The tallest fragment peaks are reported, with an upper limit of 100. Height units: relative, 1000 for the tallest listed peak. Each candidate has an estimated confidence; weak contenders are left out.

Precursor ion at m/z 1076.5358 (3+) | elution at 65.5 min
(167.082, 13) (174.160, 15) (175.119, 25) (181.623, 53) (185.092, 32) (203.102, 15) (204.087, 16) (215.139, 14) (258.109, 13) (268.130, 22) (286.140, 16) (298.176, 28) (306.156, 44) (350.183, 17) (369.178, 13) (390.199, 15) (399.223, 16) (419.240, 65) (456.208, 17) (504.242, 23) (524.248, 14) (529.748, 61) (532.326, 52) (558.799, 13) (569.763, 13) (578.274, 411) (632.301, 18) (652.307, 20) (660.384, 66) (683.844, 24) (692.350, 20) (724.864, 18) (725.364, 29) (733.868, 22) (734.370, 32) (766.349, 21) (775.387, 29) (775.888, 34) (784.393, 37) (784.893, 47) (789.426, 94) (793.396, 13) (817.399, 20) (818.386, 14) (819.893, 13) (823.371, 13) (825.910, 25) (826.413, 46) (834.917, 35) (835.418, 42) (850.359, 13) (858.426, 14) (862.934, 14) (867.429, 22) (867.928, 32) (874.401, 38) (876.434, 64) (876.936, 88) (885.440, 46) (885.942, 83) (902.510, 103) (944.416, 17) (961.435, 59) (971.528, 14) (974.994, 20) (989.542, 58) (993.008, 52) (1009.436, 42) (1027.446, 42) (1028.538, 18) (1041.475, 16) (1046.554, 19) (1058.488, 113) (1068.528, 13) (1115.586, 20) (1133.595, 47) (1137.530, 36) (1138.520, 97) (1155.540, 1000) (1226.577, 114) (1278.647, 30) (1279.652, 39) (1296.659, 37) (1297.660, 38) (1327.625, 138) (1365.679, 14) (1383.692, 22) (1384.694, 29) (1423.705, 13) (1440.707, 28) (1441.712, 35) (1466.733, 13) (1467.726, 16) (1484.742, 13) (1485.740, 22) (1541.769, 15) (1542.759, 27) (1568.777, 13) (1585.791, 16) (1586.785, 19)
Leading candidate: PAHILQEISGSYSTTTTITAPPSGGQQNGGEK
Conf.: 99%
Modifications: none
Chemical formula: C137H219N39O51
Theoretical neutral mass: 3226.5742 Da
Error: +3.5 ppm
Matched intensity: 77%
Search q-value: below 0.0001
Neutral mass: 3226.586 Da
Order taken from the database: P1-H3, G10-S11, G24-Q26, G29-K32
Marked peaks: 1155.540: y12; 578.274: y12++; 1327.625: y14; 1226.577: y13; 1058.488: y11; 902.510: b8; 1138.520: y12-NH3; 789.426: b7; 885.942: b17-H2O++ M+1; 660.384: b6; 419.240: b4; 529.748: y11++; 961.435: y10; 989.542: b9; 532.326: b5; 784.893: b15-H2O++ M+1; 1133.595: b11; 885.440: b17-H2O++; 306.156: b3; 835.418: b16-H2O++ M+1; 1279.652: b12-H2O M+1; 874.401: y9; 1297.660: b12 M+1; 1296.659: b12; 784.393: b15-H2O++; 1137.530: y12-H2O; 834.917: b16-H2O++; 1441.712: y15 M+1; 185.092: int PS; 734.370: b14-H2O++ M+1; 1278.647: b12-H2O; 1384.694: b13 M+1; 1440.707: y15; 504.242: y5; 733.868: b14-H2O++; 1485.740: b14 M+1; 1383.692: b13; 1115.586: b11-H2O; 692.350: b13++; 1586.785: b15 M+1; 632.301: y6; 944.416: y10-NH3; 1585.791: b15; 1467.726: b14-H2O M+1; 390.199: y4; 1541.769: y16; 203.102: int TT; 215.139: int TI; 1365.679: b13-H2O; 524.248: int PPSGGQ; 971.528: b9-H2O; 1466.733: b14-H2O; 1484.742: b14; 258.109: int QE; 793.396: b15++; 167.082: int PS-H2O; 569.763: y12-NH3++

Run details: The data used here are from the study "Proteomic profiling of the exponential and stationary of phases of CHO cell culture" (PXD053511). Species of origin: Cricetulus griseus. Conditions of this sample: strain: CHO-K1GS (non-antibody producing); material: cell pellet; medium: CD FortiCHO with 4 mM L-glutamine; treatment: cycloheximide before harvest; dose: 100 µg/ml for 5 min; time: 96 h (exponential phase). The proteins underwent trypsin digestion. Run on Orbitrap Eclipse, fragmented with HCD.